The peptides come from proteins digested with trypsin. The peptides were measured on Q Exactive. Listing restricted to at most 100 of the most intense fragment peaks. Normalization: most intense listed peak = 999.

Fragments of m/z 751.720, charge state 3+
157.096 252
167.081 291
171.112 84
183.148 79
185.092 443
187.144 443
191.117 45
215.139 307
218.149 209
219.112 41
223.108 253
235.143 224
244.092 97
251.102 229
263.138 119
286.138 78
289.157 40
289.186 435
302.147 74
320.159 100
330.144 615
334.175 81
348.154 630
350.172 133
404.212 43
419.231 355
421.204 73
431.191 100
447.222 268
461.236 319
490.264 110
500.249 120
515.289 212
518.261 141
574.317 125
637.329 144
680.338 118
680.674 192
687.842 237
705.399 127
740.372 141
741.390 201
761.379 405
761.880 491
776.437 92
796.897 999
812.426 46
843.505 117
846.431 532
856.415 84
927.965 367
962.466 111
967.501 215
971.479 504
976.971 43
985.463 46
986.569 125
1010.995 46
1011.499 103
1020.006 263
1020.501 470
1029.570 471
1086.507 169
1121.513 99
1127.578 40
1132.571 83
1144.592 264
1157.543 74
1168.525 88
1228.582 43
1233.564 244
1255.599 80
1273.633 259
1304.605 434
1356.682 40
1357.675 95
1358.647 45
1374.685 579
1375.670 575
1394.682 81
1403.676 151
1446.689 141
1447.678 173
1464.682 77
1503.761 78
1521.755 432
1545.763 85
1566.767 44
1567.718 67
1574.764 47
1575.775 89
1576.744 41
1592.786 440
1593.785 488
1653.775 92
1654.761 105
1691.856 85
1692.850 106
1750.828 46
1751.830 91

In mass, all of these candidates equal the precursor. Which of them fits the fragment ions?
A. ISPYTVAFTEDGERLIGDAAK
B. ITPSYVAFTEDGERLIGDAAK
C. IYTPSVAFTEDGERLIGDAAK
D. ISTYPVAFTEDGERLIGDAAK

The answer is B. The counts of b and y ions that match are 20 for A, 23 for B, 20 for C and 20 for D.

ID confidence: very high, 99%
Fragment matches: 157.10 is int. PS-28 | 167.08 is int. PS-18 | 171.11 is int. VA | 185.09 is int. PS | 187.14 is a2 | 191.12 is int. AF-28 | 215.14 is b2 | 218.15 is y2 | 219.11 is int. AF | 223.11 is int. SY-28 | 235.14 is int. YV-28 | 244.09 is int. GDA | 251.10 is int. SY | 263.14 is int. YV | 286.14 is int. TPS | 289.19 is y3 | 302.15 is int. AFT-18 | 320.16 is int. AFT | 330.14 is int. PSY-18 | 334.18 is int. YVA | 348.15 is int. PSY | 350.17 is int. SYV | 404.21 is y4 | 419.23 is int. VAFT | 421.20 is int. SYVA | 447.22 is int. PSYV | 461.24 is y5 | 515.29 is y10(2+) | 518.26 is int. PSYVA | 574.32 is y6 | 637.33 is y12(2+) | 680.34 is y19(3+) | 680.67 is y19(3+)+i | 687.84 is y13(2+) | 761.38 is y14(2+) | 761.88 is y14(2+)+i | 796.90 is y15(2+) | 843.51 is y8 | 846.43 is y16(2+) | 927.97 is y17(2+) | 962.47 is y18-18(2+) | 971.48 is y18(2+) | 1011.00 is y19-18(2+) | 1011.50 is y19-17(2+) | 1020.01 is y19(2+) | 1020.50 is y19(2+)+i | 1029.57 is y10 | 1127.58 is y11-17 | 1144.59 is y11 | 1273.63 is y12 | 1356.68 is y13-18 | 1374.69 is y13 | 1521.76 is y14 | 1574.76 is y15-18 | 1575.78 is y15-17 | 1592.79 is y15 | 1593.79 is y15+i | 1691.86 is y16 | 1692.85 is y16+i